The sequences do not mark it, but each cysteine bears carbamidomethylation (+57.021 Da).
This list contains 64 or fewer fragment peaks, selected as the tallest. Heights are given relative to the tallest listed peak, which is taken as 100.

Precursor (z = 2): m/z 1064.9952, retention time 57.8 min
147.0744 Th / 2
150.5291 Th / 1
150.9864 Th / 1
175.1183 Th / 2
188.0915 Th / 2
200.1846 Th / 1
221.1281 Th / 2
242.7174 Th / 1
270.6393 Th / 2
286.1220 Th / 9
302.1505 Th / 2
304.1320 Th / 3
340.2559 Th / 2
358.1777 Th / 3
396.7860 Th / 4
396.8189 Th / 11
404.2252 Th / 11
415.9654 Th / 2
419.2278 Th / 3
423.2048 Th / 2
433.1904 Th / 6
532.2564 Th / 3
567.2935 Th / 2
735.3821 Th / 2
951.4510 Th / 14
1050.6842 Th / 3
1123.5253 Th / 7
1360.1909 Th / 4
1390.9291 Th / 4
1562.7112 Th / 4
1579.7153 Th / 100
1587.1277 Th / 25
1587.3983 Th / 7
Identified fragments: 175.1183: y_1 +R, 404.2252: y_4 +SAA, 951.4510: y_9, 1123.5253: y_11 +AT, 1579.7153: y_15, 304.1320: b_3 +MAT, 286.1220: b_3-18, 433.1904: b_4-18, 532.2564: b_5-18, 419.2278: internal ATFV
Plausible peptides:
1. MATFVPETEATPTSFDSAAR (prob. 90%)
Explained intensity: 64%
Bonds covered: 6 of 19
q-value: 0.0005
Source protein: Golgi SNAP receptor complex member 1 (G4VTW5)
Residues: 89-108
Taxon: Schistosoma mansoni
Precursor neutral mass: 2127.976 Da
Stretches of unproven order: M1-T3, F4-V5, P6-E9, A10-T11, P12-D16, S17-A19

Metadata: Biological source: Schistosoma mansoni. Sample details: material: esophageal fragment of adult worm; time: adult, 45 days after mouse infection. Proteolysis was carried out with trypsin. Mass spectrometer: Q Exactive HF.